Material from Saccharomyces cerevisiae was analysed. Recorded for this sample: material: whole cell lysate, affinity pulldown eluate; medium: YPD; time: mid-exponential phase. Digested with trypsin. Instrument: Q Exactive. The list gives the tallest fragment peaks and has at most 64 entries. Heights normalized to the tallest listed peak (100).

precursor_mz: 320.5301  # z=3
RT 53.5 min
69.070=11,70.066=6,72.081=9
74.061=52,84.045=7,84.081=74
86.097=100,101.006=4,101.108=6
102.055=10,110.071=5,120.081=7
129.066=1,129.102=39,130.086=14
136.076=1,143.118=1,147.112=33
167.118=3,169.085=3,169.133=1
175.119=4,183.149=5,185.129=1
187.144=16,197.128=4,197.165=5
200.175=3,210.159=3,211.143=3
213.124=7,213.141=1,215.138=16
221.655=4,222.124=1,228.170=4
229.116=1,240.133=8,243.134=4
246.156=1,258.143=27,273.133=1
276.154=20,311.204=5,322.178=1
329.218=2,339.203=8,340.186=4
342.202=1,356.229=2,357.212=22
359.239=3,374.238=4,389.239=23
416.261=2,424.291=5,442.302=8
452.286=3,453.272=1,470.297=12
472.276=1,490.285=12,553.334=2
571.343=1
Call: KVEITLEK
Posterior probability: 99%
Modifications: none | Formula: C43H78N10O14 | Precursor mass error: -1.5 ppm | Intensity explained: 84% | Cleavages seen: 6 of 7 | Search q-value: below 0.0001 | Observed mass: 958.568 Da | Order not fixed by the main ion series: K1-V2
Annotation:
69.070=11 "unknown",70.066=6 "unknown",72.081=9 "Imm-V"
74.061=52 "y1²⁺",84.045=7 "Imm-E-H2O",84.081=74 "Imm-K-NH3"
86.097=100 "Imm-L/I",101.006=4 "unknown",101.108=6 "a1"
102.055=10 "Imm-E",110.071=5 "unknown",120.081=7 "unknown"
129.066=1 "unknown",129.102=39 "y1-H2O",130.086=14 "y1-NH3"
136.076=1 "unknown",143.118=1 "unknown",147.112=33 "y1"
167.118=3 "unknown",169.085=3 "unknown",169.133=1 "unknown"
175.119=4 "unknown",183.149=5 "unknown",185.129=1 "unknown"
187.144=16 "internal IT-CO",197.128=4 "internal IT-H2O",197.165=5 "unknown"
200.175=3 "a2",210.159=3 "b2-H2O",211.143=3 "b2-NH3"
213.124=7 "unknown",213.141=1 "unknown",215.138=16 "internal IT"
221.655=4 "unknown",222.124=1 "unknown",228.170=4 "b2"
229.116=1 "internal VE",240.133=8 "unknown",243.134=4 "internal EI"
246.156=1 "unknown",258.143=27 "y2-H2O",273.133=1 "unknown"
276.154=20 "y2",311.204=5 "unknown",322.178=1 "unknown"
329.218=2 "a3",339.203=8 "b3-H2O",340.186=4 "b3-NH3"
342.202=1 "internal VEI",356.229=2 "unknown",357.212=22 "b3"
359.239=3 "unknown",374.238=4 "unknown",389.239=23 "y3"
416.261=2 "unknown",424.291=5 "unknown",442.302=8 "a4"
452.286=3 "b4-H2O",453.272=1 "b4-NH3",470.297=12 "b4"
472.276=1 "y4-H2O",490.285=12 "y4",553.334=2 "b5-H2O"
571.343=1 "b5"